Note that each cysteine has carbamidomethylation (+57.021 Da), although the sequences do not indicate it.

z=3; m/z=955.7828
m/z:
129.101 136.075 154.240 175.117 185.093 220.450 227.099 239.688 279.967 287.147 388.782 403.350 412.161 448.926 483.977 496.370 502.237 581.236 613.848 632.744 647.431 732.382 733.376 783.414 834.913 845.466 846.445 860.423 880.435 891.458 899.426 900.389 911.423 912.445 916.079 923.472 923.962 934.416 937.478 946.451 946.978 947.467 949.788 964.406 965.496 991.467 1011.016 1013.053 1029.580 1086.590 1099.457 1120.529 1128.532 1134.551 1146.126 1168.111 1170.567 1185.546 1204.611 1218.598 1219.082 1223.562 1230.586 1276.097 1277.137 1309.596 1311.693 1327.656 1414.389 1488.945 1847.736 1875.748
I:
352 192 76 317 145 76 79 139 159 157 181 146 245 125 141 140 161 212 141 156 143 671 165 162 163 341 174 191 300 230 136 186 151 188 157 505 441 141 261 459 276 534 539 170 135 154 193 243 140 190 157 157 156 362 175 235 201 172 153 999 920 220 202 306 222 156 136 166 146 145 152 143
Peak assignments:
175.12  y1+
732.38  y6+
845.47  y7+
1029.58  y9+
860.42  y15++
1011.02  y18++
1134.55  y20++
1218.60  y22++
1276.10  y23++
412.16  b3-H2O+
581.24  b5-NH3+
1223.56  b22-H2O++
287.15  a2+
949.79  precursor-H2O+++
Peptide matches:
1. QWDPASCTSLGTDKCEALLGLCQVR: 90%
Calculated mass: 2864.3255 Da; Precursor error: +0.4 ppm; Matched intensity: 29%; Measured neutral mass: 2864.327 Da; Order taken from the database: Q1-W2, P4-A5, S6-C7, T8-L10, G11-E16, A17-L18, G20-V24

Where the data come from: Recorded for this sample: run type: standard. The method of fragmentation was HCD. Sample: chemically synthesised peptides.